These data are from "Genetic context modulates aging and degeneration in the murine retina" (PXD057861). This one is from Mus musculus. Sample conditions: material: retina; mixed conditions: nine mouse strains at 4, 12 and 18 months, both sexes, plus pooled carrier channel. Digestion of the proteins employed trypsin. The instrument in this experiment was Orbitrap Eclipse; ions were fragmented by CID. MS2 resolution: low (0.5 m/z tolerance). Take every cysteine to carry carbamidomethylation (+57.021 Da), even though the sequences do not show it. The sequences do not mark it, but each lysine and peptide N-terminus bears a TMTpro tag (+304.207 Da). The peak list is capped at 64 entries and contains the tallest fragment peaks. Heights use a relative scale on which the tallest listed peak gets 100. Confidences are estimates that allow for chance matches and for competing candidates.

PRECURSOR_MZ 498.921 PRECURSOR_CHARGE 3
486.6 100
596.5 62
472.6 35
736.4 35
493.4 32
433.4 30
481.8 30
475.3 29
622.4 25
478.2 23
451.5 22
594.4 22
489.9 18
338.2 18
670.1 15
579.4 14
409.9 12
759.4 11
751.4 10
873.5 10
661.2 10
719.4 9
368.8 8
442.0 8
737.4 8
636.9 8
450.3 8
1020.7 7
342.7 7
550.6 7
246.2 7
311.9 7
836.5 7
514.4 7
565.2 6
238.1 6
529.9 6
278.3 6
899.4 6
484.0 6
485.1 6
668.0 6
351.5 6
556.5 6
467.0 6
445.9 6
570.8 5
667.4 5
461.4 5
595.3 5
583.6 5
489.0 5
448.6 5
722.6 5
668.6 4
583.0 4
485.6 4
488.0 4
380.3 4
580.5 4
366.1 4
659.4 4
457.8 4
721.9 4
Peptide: QYYNFHYR (0.99)
Modifications: only the fixed ones; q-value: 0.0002; Protein match: Rod cGMP-specific 3',5'-cyclic phosphodiesterase subunit alpha (Pde6a, P27664); Order not shown by the fragments: none
Interpreted peaks: y4^2 at 311.9; y2 at 338.2; y5^2 at 368.8; b1 at 433.4; y6^2 at 450.3; y3 at 475.3; b6^2 at 579.4; b2 at 596.5; y4 at 622.4; b7^2 at 661.2; y5 at 736.4; y5 isotope at 737.4; b3 at 759.4; b4 at 873.5; y6 at 899.4